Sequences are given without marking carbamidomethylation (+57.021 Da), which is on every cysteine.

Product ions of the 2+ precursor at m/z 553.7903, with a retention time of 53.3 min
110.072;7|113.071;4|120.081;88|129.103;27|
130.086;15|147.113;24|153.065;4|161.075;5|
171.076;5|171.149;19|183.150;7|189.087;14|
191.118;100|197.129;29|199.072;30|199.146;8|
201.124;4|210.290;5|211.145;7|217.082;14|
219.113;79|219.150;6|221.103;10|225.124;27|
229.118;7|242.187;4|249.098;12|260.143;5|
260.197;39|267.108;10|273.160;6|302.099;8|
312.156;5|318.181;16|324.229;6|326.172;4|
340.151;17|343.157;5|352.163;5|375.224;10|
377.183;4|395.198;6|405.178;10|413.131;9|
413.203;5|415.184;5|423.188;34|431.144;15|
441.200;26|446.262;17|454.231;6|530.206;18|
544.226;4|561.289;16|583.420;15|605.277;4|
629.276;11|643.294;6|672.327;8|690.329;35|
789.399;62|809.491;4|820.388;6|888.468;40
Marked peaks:
y1 +K 147.113
y2 +I 260.197
y3 +D 375.224
y4 +A 446.262
y5 +D 561.289
y6 +E 690.329
y7 +V 789.399
y8 +V 888.468
b2 +AF 219.113
b3 +V 318.181
y1-H2O 129.103
y1-NH3 130.086
y2-H2O 242.187
a2 191.118
int(VV-CO) 171.149
int(VV) 199.146
int(VE-CO) 201.124
int(VE) 229.118
int(DAD) 302.099
int(VEDA) 415.184
int(EDAD) 431.144
imm F 120.081
Potential peptides:
* AFVVEDADIK (confidence 0.99)
PTMs: none; Calculated monoisotopic mass: 1105.5655 Da; Backbone bonds with an ion: 8 of 9; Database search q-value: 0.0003; Neutral mass: 1105.566 Da

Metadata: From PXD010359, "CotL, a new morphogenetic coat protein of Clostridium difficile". Sample species: Clostridioides difficile 630. The sample: strain: 630; material: spores; extract: total spore proteins, urea 8 M. Proteolysis was carried out with trypsin. MS instrument: Q Exactive HF | fragmentation: HCD.